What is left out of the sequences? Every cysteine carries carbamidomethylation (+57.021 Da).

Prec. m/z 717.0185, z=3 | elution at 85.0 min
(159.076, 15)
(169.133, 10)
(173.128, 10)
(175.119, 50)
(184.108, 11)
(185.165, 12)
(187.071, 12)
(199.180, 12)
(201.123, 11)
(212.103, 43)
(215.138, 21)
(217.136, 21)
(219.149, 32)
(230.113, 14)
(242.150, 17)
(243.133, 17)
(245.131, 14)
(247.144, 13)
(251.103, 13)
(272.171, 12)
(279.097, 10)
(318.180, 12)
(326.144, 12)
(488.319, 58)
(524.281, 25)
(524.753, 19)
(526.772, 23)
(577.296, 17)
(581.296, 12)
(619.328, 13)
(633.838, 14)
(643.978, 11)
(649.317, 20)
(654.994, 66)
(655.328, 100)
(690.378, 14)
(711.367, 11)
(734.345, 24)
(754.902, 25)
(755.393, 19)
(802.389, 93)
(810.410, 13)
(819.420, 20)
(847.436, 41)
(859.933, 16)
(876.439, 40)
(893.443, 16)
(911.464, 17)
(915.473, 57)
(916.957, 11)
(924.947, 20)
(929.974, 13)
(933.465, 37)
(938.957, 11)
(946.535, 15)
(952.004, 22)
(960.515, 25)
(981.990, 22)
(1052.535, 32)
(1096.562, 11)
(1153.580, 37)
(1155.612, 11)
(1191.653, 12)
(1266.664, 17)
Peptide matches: {"ADPNNEELLTHLFMSYVR": "very strong"}
Modifications: none
Chemical formula: C95H145N25O30S
Precursor error: +1.2 ppm
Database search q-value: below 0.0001
Order taken from the database: A1-D2, S15-V17
Marked peaks: 655.33 y5+ | 802.39 y6+ | 654.99 y16+++ | 915.47 y7+ | 175.12 y1+ | 212.10 internal-PN | 876.44 y14++ | 1153.58 y9+ | 933.47 y15++ | 1052.54 y8+ | 524.28 y4+ | 754.90 y12++ | 526.77 y8++ | 981.99 y16++ | 215.14 internal-LT | 819.42 y13++ | 924.95 y15-NH3++ | 577.30 y9++ | 243.13 internal-EL | 1266.66 y10+ | 159.08 a2+ | 690.38 y11++ | 633.84 y10++ | 251.10 internal-SY | 810.41 y13-H2O++ | 187.07 b2+ | 326.14 internal-PNN | 184.11 internal-PN-CO

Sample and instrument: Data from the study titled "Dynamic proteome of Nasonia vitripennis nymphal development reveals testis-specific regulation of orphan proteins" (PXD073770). The sample analysed here came from Nasonia vitripennis. The peptides result from digestion with trypsin. The measurements were made on Q Exactive HF.